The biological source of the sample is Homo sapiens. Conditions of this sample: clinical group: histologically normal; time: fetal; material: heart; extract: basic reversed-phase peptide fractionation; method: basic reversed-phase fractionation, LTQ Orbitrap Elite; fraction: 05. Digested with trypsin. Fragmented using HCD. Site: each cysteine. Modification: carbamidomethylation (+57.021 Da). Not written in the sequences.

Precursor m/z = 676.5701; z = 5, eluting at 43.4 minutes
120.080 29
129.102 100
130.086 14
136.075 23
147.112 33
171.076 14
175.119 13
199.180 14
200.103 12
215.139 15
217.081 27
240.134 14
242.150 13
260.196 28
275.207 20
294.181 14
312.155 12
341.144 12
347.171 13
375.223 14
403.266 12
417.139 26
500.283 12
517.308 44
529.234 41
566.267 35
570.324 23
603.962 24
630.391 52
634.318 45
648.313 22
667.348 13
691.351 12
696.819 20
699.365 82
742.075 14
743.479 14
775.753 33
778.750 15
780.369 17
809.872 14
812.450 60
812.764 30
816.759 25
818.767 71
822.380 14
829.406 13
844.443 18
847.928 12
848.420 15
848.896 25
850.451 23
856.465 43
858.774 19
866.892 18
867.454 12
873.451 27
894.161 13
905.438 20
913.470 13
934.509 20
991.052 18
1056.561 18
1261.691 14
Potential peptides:
#1 KLAEQELIETSERVQLLHSQN(+0.98)TSLINQKK (confidence 55%)
#2 KLAEQELIETSERVQLLHSQ(+0.98)NTSLINQKK (confidence 40%)
The fragments leave the site open.
Labelled peaks under the best match:
m/z 147.112: y1
m/z 275.207: y2
m/z 403.266: y3
m/z 517.308: y4
m/z 630.391: y5
m/z 743.479: y6
m/z 742.075: y19^3
m/z 775.753: y20^3
m/z 818.767: y21^3
m/z 856.465: y22^3
m/z 894.161: y23^3
m/z 570.324: b5
m/z 699.365: b6
m/z 812.450: b7
m/z 934.509: b16^2
m/z 991.052: b17^2
m/z 816.759: b21^3
m/z 850.451: b22^3
m/z 129.102: y1-H2O
m/z 130.086: y1-NH3
m/z 500.283: y4-NH3
m/z 691.351: y12-NH3^2
m/z 217.081: internal-SE
m/z 242.150: internal-QL